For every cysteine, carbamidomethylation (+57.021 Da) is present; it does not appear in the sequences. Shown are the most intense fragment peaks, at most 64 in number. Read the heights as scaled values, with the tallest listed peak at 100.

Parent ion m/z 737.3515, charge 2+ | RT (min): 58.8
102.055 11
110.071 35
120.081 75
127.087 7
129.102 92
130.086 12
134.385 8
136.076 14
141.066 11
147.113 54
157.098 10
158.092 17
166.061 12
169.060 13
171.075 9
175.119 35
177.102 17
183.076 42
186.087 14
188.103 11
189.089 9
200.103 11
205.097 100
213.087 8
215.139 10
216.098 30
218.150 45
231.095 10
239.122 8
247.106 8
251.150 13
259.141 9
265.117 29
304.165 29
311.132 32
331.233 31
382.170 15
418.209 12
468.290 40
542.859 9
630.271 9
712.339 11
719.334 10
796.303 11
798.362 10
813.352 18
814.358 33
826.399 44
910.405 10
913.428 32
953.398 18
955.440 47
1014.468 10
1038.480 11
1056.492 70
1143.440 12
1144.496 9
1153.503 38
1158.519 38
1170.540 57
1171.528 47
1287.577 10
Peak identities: 102.055 imm. E, 110.071 imm. H, 120.081 imm. F, 129.102 y1-H2O, 130.086 y1-NH3, 147.113 y1, 157.098 int(GV), 177.102 a2, 188.103 int(NT-CO), 205.097 b2, 213.087 int(TE-H2O), 216.098 int(NT), 218.150 y2, 231.095 int(TE), 251.150 int(HL), 304.165 b3, 331.233 y3, 418.209 b4, 468.290 y4, 826.399 y7, 955.440 y8, 1038.480 y9-H2O, 1056.492 y9, 1153.503 y10-NH3, 1170.540 y10
Hits: {"FGVNTENEDHLAK": 0.99}
PTMs: none
Precursor error: -0.8 ppm
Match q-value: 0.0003
Protein: Phosphodiesterase (Pde4b, B1AWC9)
Protein positions: 328-340
Organism: Mus musculus
Neutral mass: 1472.688 Da
Residues the ladder does not order: F1-G2, N7-D9

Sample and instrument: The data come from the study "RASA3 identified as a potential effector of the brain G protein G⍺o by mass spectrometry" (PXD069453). Taxon: Mus musculus. Experimental condition: material: whole brain lysate immunoprecipitate; treatment: anti-Gαo IP, GTPγS; dose: 100 µM nucleotide; extract: gel plug in-gel tryptic digest. Enzyme: trypsin. The peptide ions were fragmented by HCD; the mass spectrometer was Q Exactive Plus.